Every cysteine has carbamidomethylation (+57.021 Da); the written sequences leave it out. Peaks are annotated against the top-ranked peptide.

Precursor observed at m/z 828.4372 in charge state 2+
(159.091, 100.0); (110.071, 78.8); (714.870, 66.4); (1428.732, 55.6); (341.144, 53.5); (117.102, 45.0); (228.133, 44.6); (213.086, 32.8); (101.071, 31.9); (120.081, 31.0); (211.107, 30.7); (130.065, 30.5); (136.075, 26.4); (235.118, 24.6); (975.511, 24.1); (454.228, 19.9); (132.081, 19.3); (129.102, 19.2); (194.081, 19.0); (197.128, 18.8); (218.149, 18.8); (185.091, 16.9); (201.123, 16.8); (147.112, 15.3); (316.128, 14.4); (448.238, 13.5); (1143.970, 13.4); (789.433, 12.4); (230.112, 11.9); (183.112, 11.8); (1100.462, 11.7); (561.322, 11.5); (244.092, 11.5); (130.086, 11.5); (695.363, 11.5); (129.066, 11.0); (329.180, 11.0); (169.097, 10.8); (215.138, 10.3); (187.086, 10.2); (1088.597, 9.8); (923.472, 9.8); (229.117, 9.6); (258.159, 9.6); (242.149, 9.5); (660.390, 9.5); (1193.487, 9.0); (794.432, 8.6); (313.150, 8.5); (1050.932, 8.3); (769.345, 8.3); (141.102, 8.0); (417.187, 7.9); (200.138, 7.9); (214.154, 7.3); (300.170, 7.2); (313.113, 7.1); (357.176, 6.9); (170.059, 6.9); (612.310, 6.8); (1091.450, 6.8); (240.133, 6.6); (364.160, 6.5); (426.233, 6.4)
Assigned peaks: y1+ +K (147.112) | y2+ +A (218.149) | y4+ +TE (448.238) | y5+ +L (561.322) | y6+ +V (660.390) | y7+ +E (789.433) | y8+ +W (975.511) | y9+ +L (1088.597) | y12+ +PDQ (1428.732) | y12++ (714.870) | b2+ +VQ (228.133) | y1-H2O+ (129.102) | y1-NH3+ (130.086) | y2-NH3+ (201.123) | y3-H2O+ (329.180) | b2-NH3+ (211.107) | a2+ (200.138) | int. QPD (341.144) | int. DQL (357.176) | int. PDQL (454.228) | int. PDQLWE (769.345) | imm. Q (101.071) | imm. W (159.091)
Peptide matches:
1. VQPDQLWEVLTEAK (99%)
Modifications: none
Calculated monoisotopic mass: 1654.8566 Da
Error: +1.9 ppm
Matched intensity: 49%
Bond coverage: 9 of 13
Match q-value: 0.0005
From protein: Bm1892 (bma-ahsa-1, A0A0H5SAB9)
Location: 227-240
Taxon: Brugia malayi
Order taken from the database: V1-Q2, P3-Q5, T11-E12

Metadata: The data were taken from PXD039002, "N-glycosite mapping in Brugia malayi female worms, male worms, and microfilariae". Sampled organism(s): Brugia malayi. The peptides result from digestion with trypsin. Instrument: Q Exactive, HCD.